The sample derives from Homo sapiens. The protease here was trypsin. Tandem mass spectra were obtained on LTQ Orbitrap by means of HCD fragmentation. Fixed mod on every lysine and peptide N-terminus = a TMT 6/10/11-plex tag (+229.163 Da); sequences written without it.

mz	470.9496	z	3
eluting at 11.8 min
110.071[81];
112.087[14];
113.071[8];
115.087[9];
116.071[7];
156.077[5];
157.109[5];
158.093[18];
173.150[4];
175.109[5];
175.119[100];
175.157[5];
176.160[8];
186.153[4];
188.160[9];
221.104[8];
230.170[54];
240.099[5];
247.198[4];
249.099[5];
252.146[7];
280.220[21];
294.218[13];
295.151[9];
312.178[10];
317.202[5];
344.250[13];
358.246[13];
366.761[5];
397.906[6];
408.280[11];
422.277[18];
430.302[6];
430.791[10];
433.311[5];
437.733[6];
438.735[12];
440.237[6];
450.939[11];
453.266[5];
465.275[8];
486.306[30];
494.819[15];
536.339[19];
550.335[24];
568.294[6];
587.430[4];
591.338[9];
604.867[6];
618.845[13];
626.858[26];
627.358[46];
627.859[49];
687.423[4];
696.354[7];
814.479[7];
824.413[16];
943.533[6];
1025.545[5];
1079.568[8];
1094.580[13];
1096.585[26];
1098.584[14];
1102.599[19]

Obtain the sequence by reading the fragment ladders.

Neutral precursor mass: 1409.827 Da, from m/z 470.9496 at charge 3+.

For the y series, read from the C-terminus and start from water plus a proton (19.018):
y1 175.119: +156.101 = R
y2 312.178: +137.059 = H
y3 440.237: +128.059 = Q
y4 568.294: +128.057 = Q
y5 696.354: +128.060 = Q
y6 824.413: +128.059 = Q
MH+ exceeds the last y ion by 586.42, corresponding to K(+229.16) with the terminal +229.16

matched_peptide = KQQQQHR; calculated_mass = 1409.826 Da.

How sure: 99%
Fragment matches: 175.119 y1, 312.178 y2, 440.237 y3, 568.294 y4, 696.354 y5, 824.413 y6, 587.430 b1, 294.218 b1++, 358.246 b2++, 422.277 b3++, 486.306 b4++, 550.335 b5++, 157.109 y1-H2O, 158.093 y1-NH3, 295.151 y2-NH3, 465.275 prec-NH3+++, 110.071 Imm-H, 112.087 Imm-R-NH3, 230.170 cleaved tag